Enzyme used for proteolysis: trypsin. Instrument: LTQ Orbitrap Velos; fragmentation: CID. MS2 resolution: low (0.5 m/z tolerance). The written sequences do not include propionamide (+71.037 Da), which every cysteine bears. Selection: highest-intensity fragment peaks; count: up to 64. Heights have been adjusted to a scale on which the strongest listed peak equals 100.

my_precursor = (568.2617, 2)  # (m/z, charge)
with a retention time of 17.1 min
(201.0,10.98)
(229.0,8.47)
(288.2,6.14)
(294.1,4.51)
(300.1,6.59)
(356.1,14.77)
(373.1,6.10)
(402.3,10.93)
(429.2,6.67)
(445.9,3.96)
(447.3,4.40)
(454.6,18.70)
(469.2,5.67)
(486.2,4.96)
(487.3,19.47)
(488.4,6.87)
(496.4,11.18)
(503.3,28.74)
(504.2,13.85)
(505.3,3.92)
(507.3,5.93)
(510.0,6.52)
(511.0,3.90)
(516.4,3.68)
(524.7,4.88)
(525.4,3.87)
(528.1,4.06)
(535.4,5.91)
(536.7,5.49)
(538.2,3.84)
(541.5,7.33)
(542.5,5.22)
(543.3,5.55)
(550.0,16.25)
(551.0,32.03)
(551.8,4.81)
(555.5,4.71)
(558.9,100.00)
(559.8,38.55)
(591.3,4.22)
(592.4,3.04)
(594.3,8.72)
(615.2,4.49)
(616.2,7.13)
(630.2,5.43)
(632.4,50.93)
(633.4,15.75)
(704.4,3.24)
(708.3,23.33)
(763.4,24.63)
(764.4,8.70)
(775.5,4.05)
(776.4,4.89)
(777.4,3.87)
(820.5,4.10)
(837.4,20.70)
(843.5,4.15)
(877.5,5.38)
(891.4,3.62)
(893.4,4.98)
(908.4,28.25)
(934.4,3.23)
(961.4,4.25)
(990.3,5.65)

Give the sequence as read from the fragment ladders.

The precursor is at m/z 568.2617, its charge is 2+, and its neutral mass is 1134.509 Da.

y ions: C-terminus first, starting mass water plus a proton (19.018):
y2 288.2: +269.2 = a gap that may be L/I + R (this step gives no order)
y3 402.3: +114.1 = N
y4 503.3: +101.0 = T
y5 632.4: +129.1 = E
y6 763.4: +131.0 = M
y7 877.5: +114.1 = N
y8 934.4: +56.9 = G
From the last y ion up to MH+: 201.1 = a gap that may be N + S (this step gives no order)

b series, N-terminal end first, starting from the mass of a proton (1.007):
b(n) 504.2: +503.2 = a gap, not read here
b(n) 961.4: +457.2 = a gap, not read here
The gap from the last b ion to the whole peptide (MH+, less water) is 156.1, which corresponds to R

Joining the ladders at b 961.4 and y 288.2: 113.1 = L/I

What the steps support is (201.1 Da)GNMETNLR; they leave the rest open. L stands for leucine or isoleucine, which have the same mass.

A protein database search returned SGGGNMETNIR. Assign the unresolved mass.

SGG accounts for the 201.1 gap (calc. 201.075).
Whole peptide: calculated 1134.509 Da, measured 1134.509.

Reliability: firm, 99%
Peak annotations: y2 288.2, b5-NH3 356.1, y3 402.3, b6-NH3 or y9-H2O²⁺ 487.3, y9²⁺ 496.4, y4 503.3, b6 504.2, b6 M+1 505.3, prec-H2O²⁺ 558.9, b7-NH3 616.2, y5 632.4, y6 763.4, y6 M+1 764.4, y7 877.5, y8 934.4, b10 961.4